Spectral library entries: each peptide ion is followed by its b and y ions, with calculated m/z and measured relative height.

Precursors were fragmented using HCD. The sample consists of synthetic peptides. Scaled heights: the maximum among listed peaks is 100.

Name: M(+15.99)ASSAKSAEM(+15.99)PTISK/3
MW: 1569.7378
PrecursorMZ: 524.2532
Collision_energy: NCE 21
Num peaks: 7
219.080 31 b2
513.715 12 b10 2+
545.329 25 y5
589.808 6 y11 2+
633.324 31 y12 2+
676.840 100 y13 2+
712.359 19 y14 2+

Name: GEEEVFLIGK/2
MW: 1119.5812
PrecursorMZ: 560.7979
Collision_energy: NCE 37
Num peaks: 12
147.113 15 y1
187.071 85 b2
204.134 100 y2
316.114 13 b3
317.218 69 y3
430.302 36 y4
445.157 7 b4
544.225 2 b5
577.371 46 y5
676.439 25 y6
805.482 14 y7
934.524 12 y8

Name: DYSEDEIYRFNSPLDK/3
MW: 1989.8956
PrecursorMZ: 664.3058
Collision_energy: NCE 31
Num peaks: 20
147.113 21 y1
262.140 26 y2
279.098 21 b2
366.130 4 b3
375.224 2 y3
472.277 20 y4
488.764 2 y8 2+
559.309 7 y5
570.296 9 y9 2+
626.838 8 y10 2+
673.352 4 y6
691.359 16 y11 2+
748.873 28 y12 2+
813.394 22 y13 2+
820.420 4 y7
856.910 100 y14 2+
938.442 2 y15 2+
976.521 2 y8
1139.584 5 y9
1252.668 2 y10

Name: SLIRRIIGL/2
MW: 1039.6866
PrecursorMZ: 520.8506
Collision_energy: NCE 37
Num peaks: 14
132.102 65 y1
189.123 100 y2
201.123 82 b2
302.207 13 y3
313.708 78 b5 2+
314.207 20 b3
364.250 10 y6 2+
370.250 22 b6 2+
420.793 15 y7 2+
426.793 20 b7 2+
455.303 13 b8 2+
470.309 10 b4
477.335 12 y8 2+
571.393 28 y5